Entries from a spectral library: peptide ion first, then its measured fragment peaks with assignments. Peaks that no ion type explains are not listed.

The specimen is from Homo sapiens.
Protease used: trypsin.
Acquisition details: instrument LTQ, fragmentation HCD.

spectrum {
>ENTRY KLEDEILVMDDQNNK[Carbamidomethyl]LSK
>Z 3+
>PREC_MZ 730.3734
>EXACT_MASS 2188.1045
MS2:
104.053 <20.6%> (Imm-M)
129.102 <44.9%> (y(1)-H2O)
130.086 <10.8%> (y(1)-NH3)
147.113 <18.9%> (y(1))
173.129 <9.6%> (internal LS-CO)
201.123 <7.2%> (internal LS)
234.145 <30.2%> (y(2))
242.186 <6.3%> (b(2))
243.132 <10.4%> (internal LE)
245.077 <15.1%> (internal ED)
247.074 <6.8%> (internal MD)
347.227 <9.9%> (y(3))
358.163 <13.9%> (internal LED)
362.102 <7.4%> (internal MDD)
371.228 <8.4%> (b(3))
374.119 <18.7%> (internal EDE)
486.256 <15.1%> (b(4))
487.202 <24.2%> (internal LEDE)
532.344 <13.3%> (y(4))
597.285 <9.7%> (b(5)-H2O)
598.273 <8.4%> (b(5)-NH3)
615.296 <43.3%> (b(5))
646.385 <14.7%> (y(5))
700.387 <22.3%> (a(6))
710.371 <8.1%> (b(6)-H2O)
711.362 <8.8%> (b(6)-NH3)
728.382 <100.0%> (b(6))
743.404 <8.3%> (y(6)-NH3)
760.431 <25.7%> (y(6))
813.474 <13.1%> (a(7))
841.465 <81.2%> (b(7))
871.464 <14.6%> (y(7)-NH3)
888.486 <11.2%> (y(7))
940.533 <36.9%> (b(8))
1003.519 <18.1%> (y(8))
1101.520 <11.7%> (y(9)-NH3)
1118.543 <35.1%> (y(9))
1232.556 <10.4%> (y(10)-NH3)
1249.584 <37.5%> (y(10))
1461.742 <6.4%> (y(12))
1462.747 <7.1%> (y(12) M+1)
}
Conf.: probable